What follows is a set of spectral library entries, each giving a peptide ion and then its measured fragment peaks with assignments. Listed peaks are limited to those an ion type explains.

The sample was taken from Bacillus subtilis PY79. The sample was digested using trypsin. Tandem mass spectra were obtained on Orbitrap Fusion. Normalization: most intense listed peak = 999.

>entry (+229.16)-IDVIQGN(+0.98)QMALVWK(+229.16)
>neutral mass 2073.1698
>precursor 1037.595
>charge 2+
  230.17 / 832 <tag ion>
  244.09 / 45 <int N(+0.98)Q>
  301.12 / 48 <int QGN(+0.98)>
  315.26 / 154 <a_1>
  343.26 / 160 <b_1>
  376.28 / 344 <y_1>
  458.28 / 999 <b_2>
  529.36 / 118 <a_3>
  539.34 / 56 <b_3-H2O>
  557.35 / 472 <b_3>
  562.36 / 476 <y_2>
  642.44 / 55 <a_4>
  661.43 / 196 <y_3>
  670.44 / 299 <b_4>
  770.50 / 45 <a_5>
  774.51 / 81 <y_4>
  798.49 / 211 <b_5>
  845.55 / 85 <y_5>
  855.51 / 80 <b_6>
  970.54 / 300 <b_7>
  976.59 / 53 <y_6>
  1087.62 / 38 <y_7-NH3>
  1098.60 / 121 <b_8>
  1104.64 / 138 <y_7>
  1219.68 / 42 <y_8>
  1229.64 / 55 <b_9>
  1276.70 / 56 <y_9>
  1300.68 / 90 <b_10>
  1413.75 / 35 <b_11>
$$$$
Assignment confidence: almost certain

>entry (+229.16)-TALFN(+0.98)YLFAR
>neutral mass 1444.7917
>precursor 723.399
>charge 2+
  120.08 / 434 <immonium F>
  136.08 / 323 <immonium Y>
  175.12 / 244 <y_1>
  230.17 / 890 <tag ion>
  303.22 / 74 <a_1>
  331.22 / 132 <b_1>
  374.26 / 50 <a_2>
  376.20 / 104 <y_3-NH3>
  402.26 / 173 <b_2>
  487.35 / 47 <a_3>
  515.34 / 220 <b_3>
  652.35 / 43 <y_5-NH3>
  662.41 / 160 <b_4>
  669.37 / 999 <y_5>
  777.44 / 470 <b_5>
  784.40 / 193 <y_6>
  931.47 / 58 <y_7>
  940.50 / 279 <b_6>
  1053.58 / 101 <b_7>
  1115.59 / 90 <y_9>
  1445.80 / 335 <prec>
$$$$
Assignment confidence: almost certain

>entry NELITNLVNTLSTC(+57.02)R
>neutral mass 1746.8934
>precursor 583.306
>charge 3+
  102.06 / 41 <immonium E>
  175.12 / 110 <y_1>
  187.14 / 53 <int IT-CO>
  199.18 / 60 <int LI-CO>
  200.14 / 42 <int NL-CO>
  215.14 / 42 <int IT>
  216.10 / 372 <a_2>
  226.08 / 93 <b_2-H2O>
  227.18 / 36 <int LI>
  228.13 / 39 <int NL>
  244.09 / 337 <b_2>
  315.17 / 49 <int VNT>
  318.12 / 131 <y_2-NH3>
  329.18 / 218 <a_3>
  335.15 / 45 <y_2>
  339.17 / 40 <b_3-H2O>
  340.15 / 42 <b_3-NH3>
  357.18 / 427 <b_3>
  419.17 / 56 <y_3-NH3>
  436.20 / 113 <y_3>
  442.27 / 81 <a_4>
  470.26 / 103 <b_4>
  506.20 / 58 <y_4-NH3>
  523.23 / 611 <y_4>
  553.30 / 65 <b_5-H2O>
  636.32 / 342 <y_5>
  667.34 / 50 <b_6-H2O>
  668.33 / 53 <b_6-NH3>
  685.35 / 68 <b_6>
  737.36 / 260 <y_6>
  781.41 / 53 <b_7-NH3>
  798.44 / 137 <b_7>
  833.40 / 228 <y_7-H2O>
  834.38 / 235 <y_7-NH3>
  851.41 / 999 <y_7>
  932.46 / 74 <y_8-H2O>
  933.45 / 110 <y_8-NH3>
  950.47 / 180 <y_8>
  1063.56 / 37 <y_9>
$$$$
Assignment confidence: almost certain